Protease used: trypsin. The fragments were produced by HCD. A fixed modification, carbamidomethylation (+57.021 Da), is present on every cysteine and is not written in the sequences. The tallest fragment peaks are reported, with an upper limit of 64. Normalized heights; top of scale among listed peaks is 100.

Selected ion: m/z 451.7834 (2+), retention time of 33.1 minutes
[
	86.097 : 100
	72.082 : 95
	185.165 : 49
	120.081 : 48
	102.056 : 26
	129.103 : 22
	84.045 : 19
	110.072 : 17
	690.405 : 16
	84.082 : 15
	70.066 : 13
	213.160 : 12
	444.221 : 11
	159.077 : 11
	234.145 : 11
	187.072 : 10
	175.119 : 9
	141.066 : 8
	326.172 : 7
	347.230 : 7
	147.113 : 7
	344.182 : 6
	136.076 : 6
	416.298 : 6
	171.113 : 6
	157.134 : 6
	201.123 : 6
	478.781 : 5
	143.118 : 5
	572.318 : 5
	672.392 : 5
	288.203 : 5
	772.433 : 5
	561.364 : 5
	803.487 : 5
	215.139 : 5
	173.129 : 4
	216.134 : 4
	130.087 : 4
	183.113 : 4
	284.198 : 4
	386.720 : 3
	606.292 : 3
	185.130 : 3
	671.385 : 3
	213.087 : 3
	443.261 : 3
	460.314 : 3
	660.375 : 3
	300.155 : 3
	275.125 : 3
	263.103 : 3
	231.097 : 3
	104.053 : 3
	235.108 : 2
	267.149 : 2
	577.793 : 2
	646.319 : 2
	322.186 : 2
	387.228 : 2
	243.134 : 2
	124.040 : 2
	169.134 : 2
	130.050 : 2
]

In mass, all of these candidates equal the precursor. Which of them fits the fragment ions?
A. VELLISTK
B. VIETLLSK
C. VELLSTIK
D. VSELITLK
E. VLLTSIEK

B

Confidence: confident
Assigned peaks:
ion	m/z
Imm-V	72.082
Imm-E-H2O	84.045
Imm-K-NH3	84.082
Imm-L/I	86.097
Imm-E	102.056
y1-H2O	129.103
y1-NH3	130.087
y1	147.113
int LS-CO	173.129
int LS-H2O	183.113
a2	185.165
int LS	201.123
int ET-H2O	213.087
b2	213.160
int TL	215.139
y2-H2O	216.134
int ET	231.097
y2	234.145
int IE	243.134
int IET-H2O	326.172
int IET	344.182
y3	347.230
y4	460.314
y5	561.364
y6-H2O	672.392
y6	690.405
y7	803.487